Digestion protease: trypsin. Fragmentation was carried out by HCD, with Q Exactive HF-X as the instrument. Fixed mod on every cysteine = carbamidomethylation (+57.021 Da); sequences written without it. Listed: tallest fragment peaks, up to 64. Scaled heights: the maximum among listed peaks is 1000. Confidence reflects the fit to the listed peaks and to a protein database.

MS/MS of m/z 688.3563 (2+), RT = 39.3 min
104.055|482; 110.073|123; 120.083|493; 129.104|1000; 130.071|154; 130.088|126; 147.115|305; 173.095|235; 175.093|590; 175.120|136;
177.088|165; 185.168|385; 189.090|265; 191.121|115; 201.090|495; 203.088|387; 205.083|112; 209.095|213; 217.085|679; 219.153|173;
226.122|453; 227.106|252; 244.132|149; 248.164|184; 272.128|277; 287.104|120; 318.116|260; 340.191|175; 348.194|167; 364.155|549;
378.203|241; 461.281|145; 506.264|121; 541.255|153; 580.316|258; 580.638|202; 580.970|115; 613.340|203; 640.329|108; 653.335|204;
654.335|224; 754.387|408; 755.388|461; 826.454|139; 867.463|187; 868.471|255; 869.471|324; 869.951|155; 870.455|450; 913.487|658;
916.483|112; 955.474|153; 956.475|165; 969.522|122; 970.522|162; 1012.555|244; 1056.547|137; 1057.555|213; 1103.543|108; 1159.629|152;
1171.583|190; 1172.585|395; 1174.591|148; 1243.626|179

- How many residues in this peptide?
  It contains 12 residues.

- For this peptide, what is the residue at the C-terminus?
  K, lysine.

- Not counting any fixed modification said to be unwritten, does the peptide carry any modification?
  No, nothing to report.

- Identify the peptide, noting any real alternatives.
  SEFVSNVSHELK
Confidence in the match: firm, 99%

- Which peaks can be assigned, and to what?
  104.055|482 [?]; 110.073|123 [Imm-H]; 120.083|493 [Imm-F]; 129.104|1000 [y1-H2O]; 130.071|154 [?]; 130.088|126 [y1-NH3]; 147.115|305 [y1]; 173.095|235 [?]; 175.093|590 [?]; 175.120|136 [?];
177.088|165 [?]; 185.168|385 [?]; 189.090|265 [a2]; 191.121|115 [?]; 201.090|495 [?]; 203.088|387 [?]; 205.083|112 [?]; 209.095|213 [?]; 217.085|679 [b2]; 219.153|173 [?];
226.122|453 [?]; 227.106|252 [?]; 244.132|149 [?]; 248.164|184 [?]; 272.128|277 [?]; 287.104|120 [?]; 318.116|260 [?]; 340.191|175 [?]; 348.194|167 [y6-NH3++]; 364.155|549 [b3];
378.203|241 [?]; 461.281|145 [?]; 506.264|121 [?]; 541.255|153 [?]; 580.316|258 [y10++]; 580.638|202 [?]; 580.970|115 [?]; 613.340|203 [y5]; 640.329|108 [?]; 653.335|204 [?];
654.335|224 [?]; 754.387|408 [?]; 755.388|461 [?]; 826.454|139 [y7]; 867.463|187 [?]; 868.471|255 [?]; 869.471|324 [?]; 869.951|155 [?]; 870.455|450 [?]; 913.487|658 [y8];
916.483|112 [?]; 955.474|153 [?]; 956.475|165 [?]; 969.522|122 [?]; 970.522|162 [?]; 1012.555|244 [y9]; 1056.547|137 [?]; 1057.555|213 [?]; 1103.543|108 [?]; 1159.629|152 [y10];
1171.583|190 [?]; 1172.585|395 [?]; 1174.591|148 [?]; 1243.626|179 [?]
Looks chimeric with: MADSTLTFQSGSK [z=2] - 203.088 (b2), 318.116 (b3), 378.203 (y4), 506.264 (y5), 653.335 (y6), 754.387 (y7)